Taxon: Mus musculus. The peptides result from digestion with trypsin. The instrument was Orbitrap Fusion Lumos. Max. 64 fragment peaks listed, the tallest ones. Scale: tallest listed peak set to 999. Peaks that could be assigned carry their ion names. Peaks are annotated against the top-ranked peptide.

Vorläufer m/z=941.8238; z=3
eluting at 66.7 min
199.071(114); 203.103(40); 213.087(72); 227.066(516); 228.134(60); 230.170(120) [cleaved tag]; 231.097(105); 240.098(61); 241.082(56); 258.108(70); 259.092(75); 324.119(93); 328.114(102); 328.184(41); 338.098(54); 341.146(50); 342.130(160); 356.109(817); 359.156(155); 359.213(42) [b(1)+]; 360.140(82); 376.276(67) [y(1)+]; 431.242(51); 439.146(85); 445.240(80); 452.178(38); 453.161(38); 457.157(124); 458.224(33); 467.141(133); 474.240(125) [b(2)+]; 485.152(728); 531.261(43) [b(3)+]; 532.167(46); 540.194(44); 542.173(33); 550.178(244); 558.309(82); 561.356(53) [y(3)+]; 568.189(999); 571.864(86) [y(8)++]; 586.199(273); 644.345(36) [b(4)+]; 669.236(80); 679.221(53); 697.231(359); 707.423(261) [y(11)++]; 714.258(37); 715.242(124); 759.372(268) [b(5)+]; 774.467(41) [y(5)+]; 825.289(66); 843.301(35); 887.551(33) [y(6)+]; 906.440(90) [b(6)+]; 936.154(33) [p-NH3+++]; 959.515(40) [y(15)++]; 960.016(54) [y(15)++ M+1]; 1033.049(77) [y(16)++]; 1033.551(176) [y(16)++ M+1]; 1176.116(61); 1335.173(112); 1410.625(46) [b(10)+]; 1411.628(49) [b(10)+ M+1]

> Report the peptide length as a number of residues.
21 residues long.

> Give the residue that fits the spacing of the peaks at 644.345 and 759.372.
It works out to 115.027, which fits aspartate (D) (residue mass 115.027).

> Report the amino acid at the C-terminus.
Lysine, i.e. K.

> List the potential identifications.
[TMT6plex]-EDGLDFPEYDGVDRVINVNAK[TMT6plex] - near certain

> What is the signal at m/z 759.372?
m/z: 759.372 | Ion: b(5)+ | Description: the first 5 residues (EDGLD), charge 1+